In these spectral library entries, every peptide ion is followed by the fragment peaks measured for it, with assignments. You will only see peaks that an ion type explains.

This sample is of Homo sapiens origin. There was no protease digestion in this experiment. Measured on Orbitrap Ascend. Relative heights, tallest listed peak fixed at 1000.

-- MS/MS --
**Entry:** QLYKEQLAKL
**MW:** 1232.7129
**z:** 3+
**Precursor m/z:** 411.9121
# m/z  Intensität  Zuordnung
132.102  138  y1
136.076  911  imm(Y)
200.140  352  internal-AK
214.155  173  a2
224.140  272  b2-H2O
240.098  68  internal-EQ-H2O
243.170  55  y2-NH3
258.110  55  internal-EQ
260.197  406  y2
292.166  195  internal-YK
331.234  348  y3
387.203  162  b3-H2O
444.319  230  y4
515.297  54  b4-H2O
555.350  124  y5-NH3
572.376  55  y5
644.340  175  b5-H2O
645.323  149  b5-NH3
662.351  176  b5
683.410  115  y6-H2O
701.420  295  y6
773.385  144  b6-NH3
812.487  139  y7-NH3
829.516  496  y7
885.481  98  b7-H2O
956.520  248  b8-H2O
975.555  149  y8-NH3
992.573  649  y8
1084.614  139  b9-H2O
1102.625  1000  b9
Confidence in the match: confident, 99%

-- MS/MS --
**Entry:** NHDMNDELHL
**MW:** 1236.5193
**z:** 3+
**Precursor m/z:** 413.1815
# m/z  Intensität  Zuordnung
110.071  636  imm(H)
132.102  563  y1
184.074  663  b3²⁺
235.082  191  b2-NH3
251.150  452  y2-H2O
252.109  547  b2
269.161  933  y2
349.125  360  b3-H2O
367.136  1000  b3
382.245  525  y3
498.177  440  b4
723.329  277  y6-NH3
727.252  309  b6
Confidence in the match: confident, 99%